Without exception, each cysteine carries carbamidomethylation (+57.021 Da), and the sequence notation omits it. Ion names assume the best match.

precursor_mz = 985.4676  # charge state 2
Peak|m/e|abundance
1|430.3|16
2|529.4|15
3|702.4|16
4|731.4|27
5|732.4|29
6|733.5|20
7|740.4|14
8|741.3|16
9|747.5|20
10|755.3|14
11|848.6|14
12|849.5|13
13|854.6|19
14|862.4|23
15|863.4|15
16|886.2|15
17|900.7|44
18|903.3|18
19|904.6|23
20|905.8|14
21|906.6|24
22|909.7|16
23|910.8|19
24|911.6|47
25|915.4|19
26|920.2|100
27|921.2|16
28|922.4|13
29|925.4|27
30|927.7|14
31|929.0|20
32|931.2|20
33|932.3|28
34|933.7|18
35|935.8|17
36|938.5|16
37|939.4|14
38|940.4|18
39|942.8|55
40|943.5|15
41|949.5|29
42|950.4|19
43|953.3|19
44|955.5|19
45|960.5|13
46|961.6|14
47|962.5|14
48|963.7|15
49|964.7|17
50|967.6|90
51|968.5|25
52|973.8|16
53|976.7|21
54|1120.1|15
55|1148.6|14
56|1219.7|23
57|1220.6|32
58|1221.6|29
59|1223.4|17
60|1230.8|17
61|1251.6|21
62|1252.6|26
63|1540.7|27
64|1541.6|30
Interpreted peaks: 430.3 = y4, 529.4 = y5, 702.4 = b7-NH3, 747.5 = y7, 848.6 = b8, 862.4 = y8, 863.4 = y8 isotope, 900.7 = y16²⁺, 920.2 = b17²⁺, 960.5 = b9-NH3, 976.7 = p-H2O²⁺, 1223.4 = b11, 1251.6 = y11, 1540.7 = b14, 1541.6 = b14 isotope
Proposed peptides:
1) GLYGDNVEEMDSMVGKIL, very high
Modifications: none
Elemental formula: C84H136N20O30S2
Theoretical neutral mass: 1968.9173 Da
Precursor mass error: +1.7 ppm
Backbone bonds with an ion: 8 of 17
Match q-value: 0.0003
Protein: Arylsulfatase F (ARSF, P54793)
Protein positions: 309-326
Observed mass: 1968.921 Da
Residues the ladder does not order: G1-L2, Y3-V7, E9-M10, S12-M13, G15-I17

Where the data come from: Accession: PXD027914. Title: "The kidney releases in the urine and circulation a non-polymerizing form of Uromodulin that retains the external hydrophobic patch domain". Organism(s): Homo sapiens. Recorded for this sample: method: Orbitrap Fusion Lumos, chymotrypsin digest, CID. Digestion was done with chymotrypsin. The spectra were recorded with CID fragmentation. MS2 resolution: low (0.5 m/z tolerance).